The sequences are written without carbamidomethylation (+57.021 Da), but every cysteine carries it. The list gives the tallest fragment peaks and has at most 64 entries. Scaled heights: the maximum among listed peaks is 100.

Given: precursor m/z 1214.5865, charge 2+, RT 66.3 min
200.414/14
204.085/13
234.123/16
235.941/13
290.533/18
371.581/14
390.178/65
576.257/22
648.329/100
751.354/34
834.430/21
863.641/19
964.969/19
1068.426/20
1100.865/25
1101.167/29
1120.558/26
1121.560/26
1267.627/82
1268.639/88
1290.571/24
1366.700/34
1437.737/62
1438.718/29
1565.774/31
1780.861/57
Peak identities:
648.329: y7
834.430: y9
1120.558: y12
1267.627: y13
1366.700: y14
1437.737: y15
1565.774: y17
1780.861: y19
390.178: b3
576.257: b4
1290.571: b12-NH3
234.123: a2
1121.560: y12 13C
1268.639: y13 13C
First choice: NFQWANTGAAVFGTQSVGTQSAGK picked at isotope +1, very likely
Formula: C106H159N31O35 | Cleavages seen: 10 of 23 | Protein: E3 SUMO-protein ligase RanBP2 (RANBP2, P49792) | Position in protein: 2869-2892 | Neutral mass: 2427.158 Da (M+1 peak) | Order not fixed by the main ion series: N1-Q3, N6-T7, G8-A9, G13-Q15, S16-V17, G18-K24

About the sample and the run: The sample was prepared from Homo sapiens. Protein digestion was performed with trypsin. The technique used to fragment the peptides was HCD.